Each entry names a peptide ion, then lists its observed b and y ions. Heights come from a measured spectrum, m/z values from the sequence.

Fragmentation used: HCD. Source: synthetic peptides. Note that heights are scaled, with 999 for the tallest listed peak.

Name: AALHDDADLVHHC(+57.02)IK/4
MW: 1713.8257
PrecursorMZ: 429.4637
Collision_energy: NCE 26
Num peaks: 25
143.08 150 b(2)
147.11 90 y(1)
197.12 10 b(4)++
260.20 30 y(2)
279.15 40 y(4)++
312.14 20 b(6)++
347.68 250 y(5)++
397.21 80 y(6)++
405.17 10 b(8)++
420.23 80 y(3)
453.75 190 y(7)++
487.23 999 y(12)+++
511.27 110 y(8)++
524.92 729 y(13)+++
546.78 90 y(9)++
548.60 829 y(14)+++
557.29 230 y(4)
604.30 90 y(10)++
623.28 50 b(6)
661.81 450 y(11)++
694.35 200 y(5)
730.34 210 y(12)++
793.41 40 y(6)
809.34 30 b(8)
922.43 10 b(9)

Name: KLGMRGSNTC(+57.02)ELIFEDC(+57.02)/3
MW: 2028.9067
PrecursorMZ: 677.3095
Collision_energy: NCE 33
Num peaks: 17
179.05 999 y(1)
242.19 20 b(2)
294.08 539 y(2)
423.12 30 y(3)
473.25 30 b(9)++
553.27 50 b(10)++
570.19 40 y(4)
617.79 410 b(11)++
674.33 480 b(12)++
730.87 150 b(13)++
804.41 30 b(14)++
844.45 20 b(8)
868.93 20 b(15)++
926.44 10 b(16)++
945.49 10 b(9)
1234.57 30 b(11)
1347.65 20 b(12)

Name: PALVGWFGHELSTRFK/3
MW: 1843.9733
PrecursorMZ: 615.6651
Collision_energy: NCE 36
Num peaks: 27
147.11 100 y(1)
169.10 999 b(2)
282.18 529 b(3)
294.18 40 y(2)
381.25 60 b(4)
450.28 60 y(3)
509.28 150 y(8)++
537.79 140 y(9)++
547.77 20 b(10)++
551.33 60 y(4)
604.32 30 b(11)++
611.32 340 y(10)++
624.35 40 b(6)
638.36 290 y(5)
704.36 120 y(11)++
732.87 480 y(12)++
751.45 360 y(6)
782.41 330 y(13)++
838.95 210 y(14)++
874.47 170 y(15)++
880.49 490 y(7)
1017.55 200 y(8)
1074.57 490 y(9)
1094.54 30 b(10)
1221.64 300 y(10)
1407.72 20 y(11)
1464.74 100 y(12)

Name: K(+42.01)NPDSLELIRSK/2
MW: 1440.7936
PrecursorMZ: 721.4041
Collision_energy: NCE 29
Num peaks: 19
147.11 10 y(1)
285.16 450 b(2)
382.21 10 b(3)
390.25 80 y(3)
473.29 20 y(8)++
497.24 20 b(4)
503.33 50 y(4)
579.33 450 y(10)++
584.27 20 b(5)
616.41 80 y(5)
636.35 90 y(11)++
697.35 20 b(6)
745.46 100 y(6)
826.39 20 b(7)
858.54 60 y(7)
945.57 200 y(8)
1060.60 70 y(9)
1157.65 999 y(10)
1271.70 50 y(11)

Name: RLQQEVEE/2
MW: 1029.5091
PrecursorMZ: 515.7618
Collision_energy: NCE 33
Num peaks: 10
148.06 300 y(1)
263.66 30 b(4)++
270.19 60 b(2)
277.10 50 y(2)
328.18 60 b(5)++
398.25 150 b(3)
526.31 230 b(4)
655.35 999 b(5)
754.42 470 b(6)
883.46 310 b(7)

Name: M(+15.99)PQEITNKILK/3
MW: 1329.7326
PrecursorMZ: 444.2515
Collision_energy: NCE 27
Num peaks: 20
147.11 344 y(1)
245.10 69 b(2)
251.19 52 y(4)++
260.20 207 y(2)
308.21 86 y(5)++
358.74 293 y(6)++
373.15 52 b(3)
373.28 190 y(3)
415.28 241 y(7)++
479.80 207 y(8)++
501.38 138 y(4)
502.20 293 b(4)
543.83 172 y(9)++
592.36 999 y(10)++
615.28 138 b(5)
615.42 241 y(5)
716.33 34 b(6)
716.47 327 y(6)
829.55 52 y(7)
830.37 17 b(7)